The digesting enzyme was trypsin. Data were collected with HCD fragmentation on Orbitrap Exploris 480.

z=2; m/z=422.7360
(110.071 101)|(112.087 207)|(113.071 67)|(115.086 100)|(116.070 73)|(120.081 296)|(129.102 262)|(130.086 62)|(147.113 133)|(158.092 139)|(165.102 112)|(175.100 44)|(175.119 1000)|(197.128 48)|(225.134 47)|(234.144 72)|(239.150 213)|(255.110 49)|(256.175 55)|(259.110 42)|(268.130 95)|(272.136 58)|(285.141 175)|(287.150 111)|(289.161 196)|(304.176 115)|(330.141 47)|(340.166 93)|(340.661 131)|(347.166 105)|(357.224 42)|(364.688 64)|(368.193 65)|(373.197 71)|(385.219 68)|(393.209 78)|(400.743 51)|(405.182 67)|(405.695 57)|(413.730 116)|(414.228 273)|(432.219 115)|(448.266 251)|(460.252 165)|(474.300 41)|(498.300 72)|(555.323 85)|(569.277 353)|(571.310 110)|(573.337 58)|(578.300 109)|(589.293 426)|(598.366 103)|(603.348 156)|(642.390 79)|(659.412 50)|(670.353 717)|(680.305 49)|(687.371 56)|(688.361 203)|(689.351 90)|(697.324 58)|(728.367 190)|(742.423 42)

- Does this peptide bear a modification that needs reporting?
  No modifications to list.

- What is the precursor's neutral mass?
  The calculation (m/z − 1.00728) × 2 returns 843.457 Da.

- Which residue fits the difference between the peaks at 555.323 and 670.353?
  Difference 115.030, in line with aspartate (D) (residue mass 115.027).

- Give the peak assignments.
  175.119 y1, 347.166 y3, 460.252 y4, 589.293 y5, 373.197 y6^2+, 256.175 b2, 385.219 b3, 498.300 b4, 555.323 b5, 670.353 b6, 158.092 y1-NH3, 272.136 y2-H2O, 330.141 y3-NH3, 728.367 y6-NH3, 364.688 y6-NH3^2+, 239.150 b2-NH3, 368.193 b3-NH3, 357.224 a3, 413.730 p-H2O^2+, 414.228 p-NH3^2+, 112.087 imm. R-NH3

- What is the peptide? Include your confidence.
  VREIGDR
Match confidence: very high

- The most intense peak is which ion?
  That peak, m/z 175.119, is y1: the last residue (R), charge 1+.

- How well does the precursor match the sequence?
  Expected m/z 422.7354; deviation +1.4 ppm.

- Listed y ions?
  y1, y3, y4, y5 and y6.